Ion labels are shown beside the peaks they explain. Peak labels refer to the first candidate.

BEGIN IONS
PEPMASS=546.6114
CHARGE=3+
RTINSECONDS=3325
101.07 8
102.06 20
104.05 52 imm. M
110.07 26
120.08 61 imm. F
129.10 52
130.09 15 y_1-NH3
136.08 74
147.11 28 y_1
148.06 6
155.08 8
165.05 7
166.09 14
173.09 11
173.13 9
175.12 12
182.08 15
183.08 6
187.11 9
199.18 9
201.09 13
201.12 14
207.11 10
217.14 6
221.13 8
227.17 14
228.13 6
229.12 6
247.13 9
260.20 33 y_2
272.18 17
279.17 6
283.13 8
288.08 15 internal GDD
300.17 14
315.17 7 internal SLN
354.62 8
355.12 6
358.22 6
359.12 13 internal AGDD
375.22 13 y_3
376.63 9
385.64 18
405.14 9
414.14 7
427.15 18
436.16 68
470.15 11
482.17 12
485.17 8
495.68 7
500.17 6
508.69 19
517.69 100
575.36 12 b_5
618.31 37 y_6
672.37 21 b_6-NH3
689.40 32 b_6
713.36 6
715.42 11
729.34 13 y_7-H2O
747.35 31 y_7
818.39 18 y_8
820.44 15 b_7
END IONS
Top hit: KFVSLNMAEAGDDLK
Confidence in the match: near certain, 99%
Formula: C71H116N18O24S
Monoisotopic mass: 1636.8131 Da
Share of listed intensity explained: 36%
Bond coverage: 8 of 14
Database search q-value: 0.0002
Neutral mass: 1636.812 Da
Order not shown by the fragments: K1-L5, A10-D12

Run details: Derived from Drosophila melanogaster. The peptides come from proteins digested with trypsin. For these measurements the instrument was Q Exactive and fragmentation was done by HCD.